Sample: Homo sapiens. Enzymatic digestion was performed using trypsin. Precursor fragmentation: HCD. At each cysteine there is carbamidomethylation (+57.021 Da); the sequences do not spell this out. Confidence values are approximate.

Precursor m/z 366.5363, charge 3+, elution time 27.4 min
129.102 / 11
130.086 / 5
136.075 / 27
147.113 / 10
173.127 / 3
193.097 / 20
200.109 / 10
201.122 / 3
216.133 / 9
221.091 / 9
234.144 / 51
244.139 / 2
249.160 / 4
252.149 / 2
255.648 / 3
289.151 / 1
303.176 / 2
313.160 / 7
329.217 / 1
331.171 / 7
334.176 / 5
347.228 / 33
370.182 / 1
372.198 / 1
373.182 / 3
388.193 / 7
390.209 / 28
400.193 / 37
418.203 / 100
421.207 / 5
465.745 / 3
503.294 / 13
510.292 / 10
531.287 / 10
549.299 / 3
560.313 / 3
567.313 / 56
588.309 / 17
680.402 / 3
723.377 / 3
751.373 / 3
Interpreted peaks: 147.113 y1 +K | 234.144 y2 +S | 347.228 y3 +I | 510.292 y4 +Y | 255.648 y4^2 | 567.313 y5 +G | 680.402 y6 +L | 244.139 b2 +RS | 331.171 b3 +S | 418.203 b4 +S | 531.287 b5 +L | 588.309 b6 +G | 751.373 b7 +Y | 129.102 y1-H2O | 130.086 y1-NH3 | 216.133 y2-H2O | 329.217 y3-H2O | 549.299 y5-H2O | 313.160 b3-H2O | 400.193 b4-H2O | 303.176 a3 | 390.209 a4 | 503.294 a5 | 560.313 a6 | 723.377 a7 | 173.127 int SL-CO | 193.097 int GY-CO | 201.122 int SL | 221.091 int GY | 334.176 int LGY | 421.207 int SLGY | 136.075 imm Y
Putative peptide: RSSSLGYISK (near certain, 99%)
Monoisotopic mass: 1096.5877 Da
Error: -0.5 ppm
Backbone bonds with an ion: 8 of 9